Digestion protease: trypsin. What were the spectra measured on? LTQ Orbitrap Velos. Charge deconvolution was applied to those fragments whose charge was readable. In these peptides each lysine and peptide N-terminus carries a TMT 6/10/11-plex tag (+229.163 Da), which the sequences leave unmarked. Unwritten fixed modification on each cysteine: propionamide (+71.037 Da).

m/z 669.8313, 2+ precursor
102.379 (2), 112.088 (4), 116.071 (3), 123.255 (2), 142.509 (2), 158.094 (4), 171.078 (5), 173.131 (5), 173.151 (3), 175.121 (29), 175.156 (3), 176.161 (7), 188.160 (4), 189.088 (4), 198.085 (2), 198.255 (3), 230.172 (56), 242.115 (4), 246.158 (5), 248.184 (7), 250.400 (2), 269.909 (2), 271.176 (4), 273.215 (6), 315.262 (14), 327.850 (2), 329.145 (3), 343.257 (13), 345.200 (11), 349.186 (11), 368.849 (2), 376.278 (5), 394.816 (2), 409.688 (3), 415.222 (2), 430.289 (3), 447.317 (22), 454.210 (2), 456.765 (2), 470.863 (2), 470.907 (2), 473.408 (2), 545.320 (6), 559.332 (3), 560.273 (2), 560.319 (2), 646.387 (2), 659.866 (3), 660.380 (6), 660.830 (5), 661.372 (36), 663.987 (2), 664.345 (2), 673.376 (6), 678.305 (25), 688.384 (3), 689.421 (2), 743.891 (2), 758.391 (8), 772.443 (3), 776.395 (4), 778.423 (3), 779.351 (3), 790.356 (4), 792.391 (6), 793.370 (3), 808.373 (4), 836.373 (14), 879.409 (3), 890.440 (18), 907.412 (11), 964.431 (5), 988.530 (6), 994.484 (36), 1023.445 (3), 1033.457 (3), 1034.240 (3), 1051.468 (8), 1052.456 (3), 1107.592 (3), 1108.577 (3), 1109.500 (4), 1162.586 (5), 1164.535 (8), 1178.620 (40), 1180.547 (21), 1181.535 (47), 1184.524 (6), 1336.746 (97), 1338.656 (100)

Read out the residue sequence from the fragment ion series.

Neutral mass 1337.648 Da (precursor m/z 669.8313, 2+).

y series, read from the C-terminus, beginning at water plus a proton (19.018):
y1 175.121: +156.103 = R
y(n) 560.319: +385.198 = an unassigned stretch
y(n) 661.372: +101.053 = T
y(n) 776.395: +115.023 = D
y(n) 994.484: +218.089 = a gap, perhaps A + F, or A + M(+15.99), or M + S
Step from the final y ion to the whole peptide (MH+): 344.17 = D with the terminal +229.16

b ions read from the N-terminal end; the starting point is a proton (1.007):
b1 345.200: +344.193 = D with the terminal +229.16
b(n) 678.305: +333.105 = a gap, perhaps M(+15.99) + W
b(n) 779.351: +101.046 = T
b(n) 836.373: +57.022 = G
b(n) 907.412: +71.039 = A
b(n) 964.431: +57.019 = G
b(n) 1051.468: +87.037 = S
Last b -> MH+ - H2O (whole peptide): 269.18 = a gap, perhaps L/I + R

Given the precursor mass, the b ion at 1051.468 and the y ion at 175.121 break bonds that are 113.07 apart: L/I

Combined: D[218.089]DTGAGSLR. These steps give only the mass of each gap. L is written for L/I.

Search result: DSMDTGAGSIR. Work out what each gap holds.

218.089: SM, 218.073 by calculation
Its calculated mass is 1337.645 Da, and the precursor gives 1337.648.

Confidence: secure, 99%
Peak assignments:
112.088 → imm R-NH3
158.094 → y1-NH3
175.121 → y1
230.172 → whole tag
271.176 → y2-NH3
345.200 → b1
560.319 → y6
660.830 → prec-H2O^2
661.372 → y7
678.305 → b4
758.391 → y8-H2O
776.395 → y8
779.351 → b5
808.373 → a6
836.373 → b6
907.412 → b7
964.431 → b8
994.484 → y10
1033.457 → b9-H2O
1051.468 → b9
1338.656 → prec